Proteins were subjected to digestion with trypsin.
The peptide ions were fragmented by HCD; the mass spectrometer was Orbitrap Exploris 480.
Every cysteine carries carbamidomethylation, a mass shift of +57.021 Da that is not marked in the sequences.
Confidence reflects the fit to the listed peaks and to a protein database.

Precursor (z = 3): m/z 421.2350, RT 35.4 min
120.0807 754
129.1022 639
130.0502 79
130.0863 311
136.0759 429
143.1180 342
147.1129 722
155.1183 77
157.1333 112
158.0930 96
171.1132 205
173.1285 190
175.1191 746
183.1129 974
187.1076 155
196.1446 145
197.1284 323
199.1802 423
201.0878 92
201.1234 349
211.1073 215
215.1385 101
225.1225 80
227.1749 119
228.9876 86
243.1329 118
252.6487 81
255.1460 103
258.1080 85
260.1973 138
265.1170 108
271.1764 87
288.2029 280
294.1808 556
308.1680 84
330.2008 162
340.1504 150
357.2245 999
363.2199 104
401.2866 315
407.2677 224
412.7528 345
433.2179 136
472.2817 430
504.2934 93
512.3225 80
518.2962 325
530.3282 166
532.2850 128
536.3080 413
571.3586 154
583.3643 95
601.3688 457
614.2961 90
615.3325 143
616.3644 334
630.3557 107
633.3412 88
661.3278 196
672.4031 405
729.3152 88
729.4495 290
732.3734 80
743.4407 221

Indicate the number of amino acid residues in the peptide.
Residues: 10.

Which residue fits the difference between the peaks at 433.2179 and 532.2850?
The step is 99.0671; valine (V) has residue mass 99.0684 and matches it.

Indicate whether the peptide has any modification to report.
No.

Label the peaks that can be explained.
175.1191,y1 +R
288.2029,y2 +L
401.2866,y3 +I
530.3282,y4 +E
601.3688,y5 +A
433.2179,b3 +FRE
532.2850,b4 +V
661.3278,b5 +E
732.3734,b6 +A
158.0930,y1-NH3
271.1764,y2-NH3
512.3225,y4-H2O
583.3643,y5-H2O
504.2934,a4
120.0807,F immonium

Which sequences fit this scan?
FREVEAEILR
Confidence: 99%

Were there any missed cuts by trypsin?
Missed cleavage count: 1; located after R2.